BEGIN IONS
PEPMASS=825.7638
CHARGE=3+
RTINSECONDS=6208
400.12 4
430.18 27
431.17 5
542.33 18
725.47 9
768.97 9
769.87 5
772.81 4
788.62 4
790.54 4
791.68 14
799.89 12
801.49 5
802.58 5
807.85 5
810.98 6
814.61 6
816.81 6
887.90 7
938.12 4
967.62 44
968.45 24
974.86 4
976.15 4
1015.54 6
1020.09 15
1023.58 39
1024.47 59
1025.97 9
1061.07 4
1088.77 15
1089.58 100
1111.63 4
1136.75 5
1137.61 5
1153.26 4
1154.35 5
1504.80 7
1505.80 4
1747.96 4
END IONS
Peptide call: [+57.0215]-LKGADPEETILNAFKVFDPEGK
Match confidence: 25%
Alternatives: LK[+57.0215]GADPEETILNAFKVFDPEGK (10%); something unlisted (65%)
The site of the modification is ambiguous.
Measured neutral mass: 2474.270 Da
Interpreted peaks, assuming the first: 430.18 y4, 431.17 y4 13C, 542.33 b5, 791.68 y7, 967.62 y17++, 1023.58 b18++, 1088.77 y20++, 1111.63 b10, 1136.75 b20++, 1137.61 y10, 1153.26 y21++

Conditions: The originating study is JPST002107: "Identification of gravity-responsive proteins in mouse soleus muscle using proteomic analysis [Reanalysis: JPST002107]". Species sampled: Mus musculus. Sample details: strain: C57BL/6J; material: soleus muscle; treatment: hypergravity. Peptides were produced with trypsin as the protease. Data were collected on LTQ Orbitrap Elite. Fragment masses are of low resolution, good to about 0.5 m/z.